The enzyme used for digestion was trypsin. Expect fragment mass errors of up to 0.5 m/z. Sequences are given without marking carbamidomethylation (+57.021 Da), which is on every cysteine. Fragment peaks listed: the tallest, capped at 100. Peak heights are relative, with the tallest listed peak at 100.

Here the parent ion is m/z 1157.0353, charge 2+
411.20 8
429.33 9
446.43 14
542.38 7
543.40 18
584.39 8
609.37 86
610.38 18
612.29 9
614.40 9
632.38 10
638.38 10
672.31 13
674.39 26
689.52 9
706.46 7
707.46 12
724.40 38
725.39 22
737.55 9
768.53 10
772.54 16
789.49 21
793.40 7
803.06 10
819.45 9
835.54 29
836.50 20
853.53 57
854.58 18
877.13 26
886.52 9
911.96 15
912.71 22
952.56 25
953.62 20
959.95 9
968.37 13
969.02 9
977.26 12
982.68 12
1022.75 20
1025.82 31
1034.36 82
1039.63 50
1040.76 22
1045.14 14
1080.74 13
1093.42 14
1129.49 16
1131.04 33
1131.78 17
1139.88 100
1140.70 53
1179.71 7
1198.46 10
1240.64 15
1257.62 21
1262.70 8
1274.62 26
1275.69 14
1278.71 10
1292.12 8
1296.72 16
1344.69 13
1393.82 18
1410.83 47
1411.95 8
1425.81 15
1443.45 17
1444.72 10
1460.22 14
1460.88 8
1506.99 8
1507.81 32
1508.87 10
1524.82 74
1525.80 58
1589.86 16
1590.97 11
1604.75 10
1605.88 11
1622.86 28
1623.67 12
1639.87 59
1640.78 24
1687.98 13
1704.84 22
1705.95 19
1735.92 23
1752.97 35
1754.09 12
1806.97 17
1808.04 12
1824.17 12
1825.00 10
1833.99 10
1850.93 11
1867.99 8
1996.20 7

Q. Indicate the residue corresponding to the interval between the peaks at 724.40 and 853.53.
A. Measured gap 129.13 versus residue mass 129.04: a match to glutamate (E).

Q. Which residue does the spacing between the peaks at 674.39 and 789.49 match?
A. Gap of 115.10 observed, consistent with residue mass 115.03 for aspartate (D).

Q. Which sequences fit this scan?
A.
1. FVNEALDNNEQSVEDYKNGK, secure, 99%

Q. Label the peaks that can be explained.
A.
446.43: y4
609.37: y5
724.40: y6
853.53: y7
952.56: y8
1039.63: y9
584.39: y10^2
1296.72: y11
1410.83: y12
1524.82: y13
1639.87: y14
1752.97: y15
877.13: y15^2
912.71: y16^2
977.26: y17^2
1034.36: y18^2
674.39: b6
789.49: b7
1274.62: b11
1460.88: b13
1589.86: b14
1704.84: b15
1867.99: b16
1996.20: b17
429.33: y4-17
706.46: y6-18
707.46: y6-17
835.54: y7-18
1278.71: y11-18
1506.99: y13-18
1507.81: y13-17
1735.92: y15-17
1806.97: y16-17
543.40: b5-18
772.54: b7-17
886.52: b8-17
1257.62: b11-17
1344.69: b12-17
1850.93: b16-17
610.38: y5 M+1
725.39: y6 M+1
854.58: y7 M+1
1040.76: y9 M+1
1275.69: b11 M+1
1411.95: y12 M+1
1508.87: y13-17 M+1
1525.80: y13 M+1
1590.97: b14 M+1
1640.78: y14 M+1
1705.95: b15 M+1
1754.09: y15 M+1
1808.04: y16-17 M+1